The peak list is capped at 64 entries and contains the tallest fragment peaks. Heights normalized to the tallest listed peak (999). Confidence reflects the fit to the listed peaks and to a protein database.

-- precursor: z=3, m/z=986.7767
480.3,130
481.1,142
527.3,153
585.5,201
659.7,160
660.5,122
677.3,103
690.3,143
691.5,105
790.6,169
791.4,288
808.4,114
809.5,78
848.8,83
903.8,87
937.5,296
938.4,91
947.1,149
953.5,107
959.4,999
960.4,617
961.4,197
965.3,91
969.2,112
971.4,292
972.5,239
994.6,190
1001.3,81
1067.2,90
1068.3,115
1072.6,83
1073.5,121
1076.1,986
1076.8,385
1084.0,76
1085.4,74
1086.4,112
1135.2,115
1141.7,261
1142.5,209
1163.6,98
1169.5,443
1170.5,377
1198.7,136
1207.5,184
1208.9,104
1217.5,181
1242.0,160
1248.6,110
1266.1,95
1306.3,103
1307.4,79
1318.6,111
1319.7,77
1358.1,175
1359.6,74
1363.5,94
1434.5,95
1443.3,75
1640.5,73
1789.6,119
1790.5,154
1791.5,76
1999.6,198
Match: AYIESLMYNYNYDC(mmts)PLPATYPWPK
Conf.: very high, 99%
Alternative assignments: nothing close
Calculated mass: 2957.3114 Da | Precursor mass error: -1.1 ppm | Intensity explained: 66% | Backbone bonds with an ion: 15 of 23 | Species: Bemisia tabaci
Peaks accounted for:
480.3,130 (y8++)
481.1,142 (?)
527.3,153 (y4)
585.5,201 (y10++)
659.7,160 (y11++)
660.5,122 (?)
677.3,103 (b6)
690.3,143 (y5)
691.5,105 (?)
790.6,169 (?)
791.4,288 (y6)
808.4,114 (b7)
809.5,78 (?)
848.8,83 (?)
903.8,87 (?)
937.5,296 (y15++)
938.4,91 (?)
947.1,149 (?)
953.5,107 (b8-H2O)
959.4,999 (y8)
960.4,617 (y8 M+1)
961.4,197 (?)
965.3,91 (?)
969.2,112 (?)
971.4,292 (b8)
972.5,239 (?)
994.6,190 (y16++)
1001.3,81 (?)
1067.2,90 (?)
1068.3,115 (?)
1072.6,83 (y9)
1073.5,121 (?)
1076.1,986 (y17++)
1076.8,385 (?)
1084.0,76 (?)
1085.4,74 (b9)
1086.4,112 (?)
1135.2,115 (b19++)
1141.7,261 (y18++)
1142.5,209 (?)
1163.6,98 (?)
1169.5,443 (y10)
1170.5,377 (y10 M+1)
1198.7,136 (?)
1207.5,184 (b20-H2O++)
1208.9,104 (?)
1217.5,181 (?)
1242.0,160 (y20++)
1248.6,110 (b10)
1266.1,95 (?)
1306.3,103 (y21++)
1307.4,79 (?)
1318.6,111 (y11)
1319.7,77 (y11 M+1)
1358.1,175 (b22++)
1359.6,74 (?)
1363.5,94 (?)
1434.5,95 (?)
1443.3,75 (?)
1640.5,73 (b13)
1789.6,119 (b14)
1790.5,154 (b14 M+1)
1791.5,76 (?)
1999.6,198 (b16)

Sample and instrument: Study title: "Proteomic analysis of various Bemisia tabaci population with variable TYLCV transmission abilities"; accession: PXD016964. The sample derives from Bemisia tabaci. Conditions of this sample: material: whole adult insects; medium: cotton seedlings. Protein cleavage by trypsin. Instrument: LTQ Orbitrap Velos. MS2 resolution: low (0.5 m/z tolerance).